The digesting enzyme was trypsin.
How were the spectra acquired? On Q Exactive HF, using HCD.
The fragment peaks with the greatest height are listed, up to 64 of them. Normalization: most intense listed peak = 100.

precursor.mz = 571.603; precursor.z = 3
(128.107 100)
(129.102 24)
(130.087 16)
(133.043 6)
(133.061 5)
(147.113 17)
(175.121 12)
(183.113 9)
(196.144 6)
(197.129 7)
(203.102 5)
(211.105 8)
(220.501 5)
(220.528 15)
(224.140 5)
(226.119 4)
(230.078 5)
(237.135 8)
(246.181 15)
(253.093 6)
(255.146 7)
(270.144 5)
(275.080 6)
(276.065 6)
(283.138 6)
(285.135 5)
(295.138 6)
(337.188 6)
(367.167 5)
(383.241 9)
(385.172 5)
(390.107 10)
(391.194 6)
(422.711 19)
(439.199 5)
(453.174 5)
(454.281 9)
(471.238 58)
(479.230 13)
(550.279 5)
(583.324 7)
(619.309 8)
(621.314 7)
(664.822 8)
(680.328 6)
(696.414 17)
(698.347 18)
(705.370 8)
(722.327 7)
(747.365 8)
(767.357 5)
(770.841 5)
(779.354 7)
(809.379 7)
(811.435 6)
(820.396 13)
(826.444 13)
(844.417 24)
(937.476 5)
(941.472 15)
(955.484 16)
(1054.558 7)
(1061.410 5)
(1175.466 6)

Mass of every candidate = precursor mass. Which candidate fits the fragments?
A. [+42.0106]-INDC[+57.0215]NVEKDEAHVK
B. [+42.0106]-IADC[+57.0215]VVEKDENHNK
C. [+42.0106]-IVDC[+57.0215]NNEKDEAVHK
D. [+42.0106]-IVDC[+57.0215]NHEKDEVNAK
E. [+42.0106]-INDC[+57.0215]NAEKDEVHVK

Selected: A, [+42.0106]-INDC[+57.0215]NVEKDEAHVK. Matches among the b and y ions: 14 for A, 3 for B, 8 for C, 2 for D and 9 for E.

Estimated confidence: 90%
Labelled peaks:
147.113 y1
246.181 y2
383.241 y3
454.281 y4
583.324 y5
698.347 y6
826.444 y7
955.484 y8
1054.558 y9
664.822 y11++
722.327 y12++
779.354 y13++
270.144 b2
385.172 b3
129.102 y1-H2O
130.087 y1-NH3
680.328 y6-H2O
937.476 y8-H2O
770.841 y13-NH3++
367.167 b3-H2O
128.107 a1
390.107 internal NDC[+57.0215]
453.174 internal DEAH
133.043 imm. C(cam)